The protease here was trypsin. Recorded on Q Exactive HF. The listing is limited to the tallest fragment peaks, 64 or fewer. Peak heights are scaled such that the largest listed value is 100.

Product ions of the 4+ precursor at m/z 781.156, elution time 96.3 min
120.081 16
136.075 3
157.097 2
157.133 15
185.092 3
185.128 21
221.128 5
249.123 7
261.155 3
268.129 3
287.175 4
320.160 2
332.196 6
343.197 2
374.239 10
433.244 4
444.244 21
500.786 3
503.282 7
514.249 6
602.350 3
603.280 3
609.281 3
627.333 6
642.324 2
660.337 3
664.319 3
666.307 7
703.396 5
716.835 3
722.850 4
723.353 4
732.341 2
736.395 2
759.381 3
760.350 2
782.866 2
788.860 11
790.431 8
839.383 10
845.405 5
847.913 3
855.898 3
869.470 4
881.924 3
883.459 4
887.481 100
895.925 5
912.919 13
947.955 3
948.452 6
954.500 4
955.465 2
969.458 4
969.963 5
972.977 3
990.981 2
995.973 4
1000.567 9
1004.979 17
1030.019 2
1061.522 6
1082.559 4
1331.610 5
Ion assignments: 120.08 [imm F]; 157.10 [int(VG)]; 157.13 [a2]; 185.09 [int(PS)]; 185.13 [b2]; 221.13 [int(FT-CO)]; 249.12 [int(FT)]; 261.16 [y3]; 320.16 [int(AFT)]; 332.20 [b3]; 343.20 [y7-H2O++]; 374.24 [y4]; 433.24 [b4]; 444.24 [y9++]; 500.79 [y10++]; 503.28 [y5]; 514.25 [int(PSTVE)]; 602.35 [y6]; 627.33 [int(PSTVEL)]; 660.34 [b7-H2O]; 703.40 [y7]; 790.43 [y8]; 847.91 [b17++]; 869.47 [y9-H2O]; 887.48 [y9]; 947.96 [b19++]; 948.45 [b19++ iso1]; 995.97 [b20-H2O++]; 1000.57 [y10]; 1004.98 [b20++]; 1061.52 [b21++]
Potential peptides: {"IAFTGSTPVGSHIM(+15.99)HAAAENIIPSTVELGGK": 0.90}
Modified residues: oxidation on M14
Monoisotopic mass: 3120.5914 Da
Backbone bonds with an ion: 14 of 30
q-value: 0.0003